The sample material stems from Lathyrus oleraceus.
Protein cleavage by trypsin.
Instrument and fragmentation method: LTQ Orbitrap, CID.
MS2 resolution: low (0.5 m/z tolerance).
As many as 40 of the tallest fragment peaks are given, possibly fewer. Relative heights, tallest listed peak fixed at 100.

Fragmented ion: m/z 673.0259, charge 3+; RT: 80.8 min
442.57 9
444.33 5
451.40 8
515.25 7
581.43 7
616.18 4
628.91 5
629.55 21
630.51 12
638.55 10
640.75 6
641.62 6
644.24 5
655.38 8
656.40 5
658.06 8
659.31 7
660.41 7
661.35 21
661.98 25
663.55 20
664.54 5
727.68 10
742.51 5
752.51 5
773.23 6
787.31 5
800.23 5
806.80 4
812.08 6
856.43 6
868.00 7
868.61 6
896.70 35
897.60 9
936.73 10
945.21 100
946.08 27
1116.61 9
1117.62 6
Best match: KPGMTRDDLFNINAGIVR
Match confidence: very high
Modifications: none
Elemental formula: C87H145N27O26S
Calculated monoisotopic mass: 2016.0575 Da
Error: -0.8 ppm
Intensity explained: 41%
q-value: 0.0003
Annotated peaks:
444.33 → y(4)
581.43 → b(10)++
638.55 → b(11)++
742.51 → y(7)
787.31 → b(14)++
856.43 → y(8)
868.00 → y(15)++
896.70 → y(16)++
945.21 → y(17)++
1116.61 → y(10)
1117.62 → y(10) isotope